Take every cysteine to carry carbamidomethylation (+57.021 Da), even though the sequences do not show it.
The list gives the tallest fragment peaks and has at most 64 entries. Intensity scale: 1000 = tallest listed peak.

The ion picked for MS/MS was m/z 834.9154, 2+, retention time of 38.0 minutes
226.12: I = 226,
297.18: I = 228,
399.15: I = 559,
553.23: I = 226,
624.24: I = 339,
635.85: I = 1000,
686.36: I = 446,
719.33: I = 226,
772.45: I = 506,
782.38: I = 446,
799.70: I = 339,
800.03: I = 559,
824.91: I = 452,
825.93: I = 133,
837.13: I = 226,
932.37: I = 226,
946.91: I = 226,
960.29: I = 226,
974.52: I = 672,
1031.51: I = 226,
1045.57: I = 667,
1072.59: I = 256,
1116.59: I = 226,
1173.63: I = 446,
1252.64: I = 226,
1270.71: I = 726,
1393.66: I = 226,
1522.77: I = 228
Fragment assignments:
226.12	int PGA
399.15	b4
553.23	b6
635.85	y12++
686.36	y13++
974.52	y8
1045.57	y9
1116.59	y10
1173.63	y11
1252.64	y12-H2O
1393.66	b14
Leading candidate: (-17.03)-QGETPGAASDLNRLEK
Estimated probability: 90%
Calculated monoisotopic mass: 1667.8115 Da
Error: +2.9 ppm
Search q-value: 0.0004
Neutral mass: 1667.816 Da

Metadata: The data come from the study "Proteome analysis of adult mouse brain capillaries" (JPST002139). Species of origin: Mus musculus. Recorded for this sample: time: adult. The protease here was trypsin. Instrument | TripleTOF 5600.